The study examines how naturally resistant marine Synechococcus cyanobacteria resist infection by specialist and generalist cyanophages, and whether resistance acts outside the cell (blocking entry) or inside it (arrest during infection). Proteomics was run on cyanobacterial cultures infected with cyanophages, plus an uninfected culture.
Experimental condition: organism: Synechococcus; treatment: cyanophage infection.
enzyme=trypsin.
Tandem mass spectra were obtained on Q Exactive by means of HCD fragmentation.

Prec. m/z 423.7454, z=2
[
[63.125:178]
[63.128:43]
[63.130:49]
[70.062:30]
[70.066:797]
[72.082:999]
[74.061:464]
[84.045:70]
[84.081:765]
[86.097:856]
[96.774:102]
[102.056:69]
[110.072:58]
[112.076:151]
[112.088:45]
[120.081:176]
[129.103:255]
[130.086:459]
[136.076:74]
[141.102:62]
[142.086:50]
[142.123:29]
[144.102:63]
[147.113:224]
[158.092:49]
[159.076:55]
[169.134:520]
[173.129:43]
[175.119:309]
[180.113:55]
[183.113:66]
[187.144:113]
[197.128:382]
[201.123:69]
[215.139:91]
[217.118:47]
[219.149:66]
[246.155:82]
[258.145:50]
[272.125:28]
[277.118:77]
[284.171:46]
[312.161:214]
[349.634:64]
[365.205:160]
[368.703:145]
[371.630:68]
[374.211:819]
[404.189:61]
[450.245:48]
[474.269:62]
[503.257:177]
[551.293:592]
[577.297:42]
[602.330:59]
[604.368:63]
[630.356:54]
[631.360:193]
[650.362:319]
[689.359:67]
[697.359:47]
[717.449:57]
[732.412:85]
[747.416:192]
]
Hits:
- VPVTQFR	99%
Modifications: none; Matched intensity: 52%; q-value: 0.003; Precursor neutral mass: 845.476 Da; Residues whose order the peaks leave open: Q5-F6
Assignments:
70.066 → immonium P
72.082 → immonium V
74.061 → immonium T
84.045 → immonium Q-NH3
112.088 → immonium R-NH3
120.081 → immonium F
158.092 → y1-NH3+
169.134 → a2+
173.129 → int(VT-CO)
175.119 → y1+
183.113 → int(VT-H2O)
197.128 → b2+
201.123 → int(VT)
365.205 → y6-H2O++
374.211 → y6++
450.245 → y3+
551.293 → y4+
650.362 → y5+
747.416 → y6+